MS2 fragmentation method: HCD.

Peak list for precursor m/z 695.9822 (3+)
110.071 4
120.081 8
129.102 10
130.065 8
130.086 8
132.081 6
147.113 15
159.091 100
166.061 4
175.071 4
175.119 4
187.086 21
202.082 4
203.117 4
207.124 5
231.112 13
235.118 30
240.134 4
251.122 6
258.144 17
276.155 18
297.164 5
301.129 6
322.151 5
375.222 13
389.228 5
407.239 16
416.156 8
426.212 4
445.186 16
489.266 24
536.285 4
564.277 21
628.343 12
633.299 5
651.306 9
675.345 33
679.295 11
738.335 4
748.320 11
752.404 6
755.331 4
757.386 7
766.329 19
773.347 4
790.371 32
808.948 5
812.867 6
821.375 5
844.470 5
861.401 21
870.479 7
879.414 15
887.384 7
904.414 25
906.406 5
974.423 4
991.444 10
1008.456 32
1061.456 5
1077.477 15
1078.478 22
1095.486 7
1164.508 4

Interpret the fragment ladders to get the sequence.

Precursor m/z = 695.9822, charge = 3+, neutral mass = 2084.925 Da.

y series from the C-terminal end, starting value H2O + H+ (19.018):
y1 147.113: +128.095 = K
y2 276.155: +129.042 = E
y3 375.222: +99.067 = V
y4 489.266: +114.044 = N
y5 675.345: +186.079 = W
y6 790.371: +115.026 = D
y7 904.414: +114.043 = N
y8 991.444: +87.030 = S
y9 1078.478: +87.034 = S
From the final y ion to the whole peptide (MH+): 1007.45 = a gap that this step does not resolve

b series, N-terminal residue first, counted from a proton (1.007):
b? 445.186: +444.179 = a gap that this step does not resolve
b? 679.295: +234.109 = a gap, perhaps A + Y, or F + S, or H + P
b? 766.329: +87.034 = S
b? 879.414: +113.085 = L/I
b? 1008.456: +129.042 = E
b? 1095.486: +87.030 = S

Combined: [444.179 Da][234.109 Da]SLESSNDWNVEK. These steps give only the mass of each gap. L is written for L/I.

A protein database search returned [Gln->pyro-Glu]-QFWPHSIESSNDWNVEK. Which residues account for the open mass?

444.179 Da is [Gln->pyro-Glu]-QFW, whose residues add up to 444.180.
234.109 Da is PH, whose residues add up to 234.112.
The whole peptide comes to 2084.923 Da, against 2084.925 measured.

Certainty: 0.99
Peak identities: y(1) 147.11 | y(2) 276.16 | y(3) 375.22 | y(4) 489.27 | y(5) 675.35 | y(6) 790.37 | y(7) 904.41 | y(8) 991.44 | y(9) 1078.48 | y(14)++ 821.38 | b(3) 445.19 | b(5) 679.30 | b(6) 766.33 | b(7) 879.41 | b(8) 1008.46 | b(9) 1095.49 | y(1)-H2O 129.10 | y(1)-NH3 130.09 | y(2)-H2O 258.14 | y(6)-NH3 773.35 | y(7)-NH3 887.38 | y(8)-NH3 974.42 | y(9)-NH3 1061.46 | y(14)-NH3++ 812.87 | b(6)-H2O 748.32 | b(7)-H2O 861.40 | b(9)-H2O 1077.48 | b(10)-H2O 1164.51 | a(2) 231.11 | a(5) 651.31 | a(6) 738.34 | internal SS 175.07 | internal SN 202.08 | internal PH-CO 207.12 | internal PH 235.12 | internal WN 301.13 | internal PHS 322.15 | internal NDW 416.16 | internal PHSIE 564.28 | immonium H 110.07 | immonium F 120.08 | immonium W 159.09